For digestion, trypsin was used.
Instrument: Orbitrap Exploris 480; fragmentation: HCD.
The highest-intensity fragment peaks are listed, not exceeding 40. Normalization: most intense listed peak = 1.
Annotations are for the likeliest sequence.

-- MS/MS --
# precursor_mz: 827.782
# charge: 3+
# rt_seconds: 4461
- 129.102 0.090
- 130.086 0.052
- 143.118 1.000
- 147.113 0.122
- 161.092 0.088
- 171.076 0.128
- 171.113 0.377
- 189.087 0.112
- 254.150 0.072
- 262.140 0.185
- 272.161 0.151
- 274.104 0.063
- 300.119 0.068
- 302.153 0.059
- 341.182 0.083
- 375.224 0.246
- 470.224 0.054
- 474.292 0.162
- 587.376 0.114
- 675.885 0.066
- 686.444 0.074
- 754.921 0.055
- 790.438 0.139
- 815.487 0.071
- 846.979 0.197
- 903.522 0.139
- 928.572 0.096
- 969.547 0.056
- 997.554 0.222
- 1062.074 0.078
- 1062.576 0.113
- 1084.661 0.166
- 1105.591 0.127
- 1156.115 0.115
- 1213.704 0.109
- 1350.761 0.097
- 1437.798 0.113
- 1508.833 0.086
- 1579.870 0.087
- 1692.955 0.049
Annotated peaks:
mz,ion
143.118,a2
171.113,b2
375.224,y3
997.554,y19^2
846.979,y16^2
262.140,y2
1084.661,y10
474.292,y4
272.161,b3
790.438,y15^2
903.522,y17^2
171.076,internal-TS-18
1105.591,y21^2
147.113,y1
1156.115,y22^2
587.376,y5
1062.576,y20^2 M+1
1437.798,y13
189.087,internal-TS
1213.704,y11
1350.761,y12
928.572,y8
129.102,y1-18
161.092,internal-TS-28
1579.870,y15
1508.833,y14
341.182,b4-18
1062.074,y20^2
686.444,y6
254.150,b3-18
815.487,y7
675.885,y12^2
274.104,internal-SEG
302.153,internal-GMI
754.921,y14^2
470.224,b5-18
130.086,y1-17
1692.955,y16
Match: GITSEGMILAASHEGVLEVLVLDK
Est. probability: 99%
Modifications: none
Chemical formula: C109H185N27O36S
Matched intensity: 98%
Observed mass: 2480.324 Da